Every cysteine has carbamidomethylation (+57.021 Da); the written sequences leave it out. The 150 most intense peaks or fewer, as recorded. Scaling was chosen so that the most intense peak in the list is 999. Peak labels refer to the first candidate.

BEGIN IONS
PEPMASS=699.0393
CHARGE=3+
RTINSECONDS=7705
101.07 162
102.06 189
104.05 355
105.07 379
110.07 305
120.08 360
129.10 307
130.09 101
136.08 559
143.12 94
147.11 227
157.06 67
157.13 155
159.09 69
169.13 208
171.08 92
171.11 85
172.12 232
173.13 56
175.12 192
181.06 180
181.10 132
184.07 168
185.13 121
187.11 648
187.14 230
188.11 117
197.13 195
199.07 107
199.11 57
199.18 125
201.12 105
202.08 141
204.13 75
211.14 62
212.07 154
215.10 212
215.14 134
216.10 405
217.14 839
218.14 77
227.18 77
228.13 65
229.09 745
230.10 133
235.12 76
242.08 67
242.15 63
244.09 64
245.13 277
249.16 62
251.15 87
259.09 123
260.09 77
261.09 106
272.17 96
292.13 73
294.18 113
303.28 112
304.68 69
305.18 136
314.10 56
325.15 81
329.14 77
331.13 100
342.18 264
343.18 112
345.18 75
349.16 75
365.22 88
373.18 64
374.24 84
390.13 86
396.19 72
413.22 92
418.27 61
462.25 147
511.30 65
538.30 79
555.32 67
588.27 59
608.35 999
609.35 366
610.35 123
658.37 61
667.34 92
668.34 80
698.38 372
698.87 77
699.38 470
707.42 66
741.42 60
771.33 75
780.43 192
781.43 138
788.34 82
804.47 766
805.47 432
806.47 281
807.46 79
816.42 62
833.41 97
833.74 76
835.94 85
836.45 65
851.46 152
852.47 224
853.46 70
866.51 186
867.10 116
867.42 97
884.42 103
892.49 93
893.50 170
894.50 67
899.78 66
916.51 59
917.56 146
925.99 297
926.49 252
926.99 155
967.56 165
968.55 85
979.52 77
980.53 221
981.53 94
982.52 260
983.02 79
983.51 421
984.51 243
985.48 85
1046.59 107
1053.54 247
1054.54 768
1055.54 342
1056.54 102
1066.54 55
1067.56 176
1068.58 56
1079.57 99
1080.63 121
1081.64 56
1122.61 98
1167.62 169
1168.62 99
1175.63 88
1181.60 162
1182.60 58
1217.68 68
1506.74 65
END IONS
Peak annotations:
147.11,y1
204.13,y2
305.18,y3
418.27,y4
555.32,y5
866.51,y8
967.56,y9
780.43,y14++
925.99,y16++
245.13,b2
129.10,y1-H2O
130.09,y1-NH3
187.11,y2-NH3
201.12,y4-NH3++
538.30,y5-NH3
835.94,y15-NH3++
217.14,a2
101.07,immonium Q
104.05,immonium M
110.07,immonium H
136.08,immonium Y
188.11,y2-NH3 iso1
218.14,a2 iso1
836.45,y15-NH3++ iso1
926.49,y16++ iso1
926.99,y16++ iso2
Suggested sequence: MLYQNDLHLTPTLHLTGK
ID confidence: almost certain, 99%
Modifications: none
Molecular formula: C94H151N25O27S
Monoisotopic mass: 2094.0932 Da
Error: +1.4 ppm
Explained intensity: 24%
Protein match: Contactin-2 (CNTN2, Q02246)
Position in protein: 949-966
Taxon: Homo sapiens
Residues whose order the peaks leave open: M1-L2, Y3-Q4, N5-L9, P11-L13
Likely also present: SQDSGIAEMEELPVPHNIK/3 at m/z 698.68, with b2 216.10, b3 331.13, y3 374.24, y4 511.30, b6 588.27, y5 608.35, y6 707.42, b8 788.34, y7 804.47, y8 917.56

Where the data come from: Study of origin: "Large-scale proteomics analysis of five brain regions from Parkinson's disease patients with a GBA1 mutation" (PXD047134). Biological source: Homo sapiens. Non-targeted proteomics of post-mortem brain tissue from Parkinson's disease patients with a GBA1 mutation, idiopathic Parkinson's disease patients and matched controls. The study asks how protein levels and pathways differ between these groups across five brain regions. Sample conditions: material: brain tissue; clinical group: idiopathic Parkinson's disease. Proteolysis: trypsin. Run on Q Exactive HF, fragmented with HCD.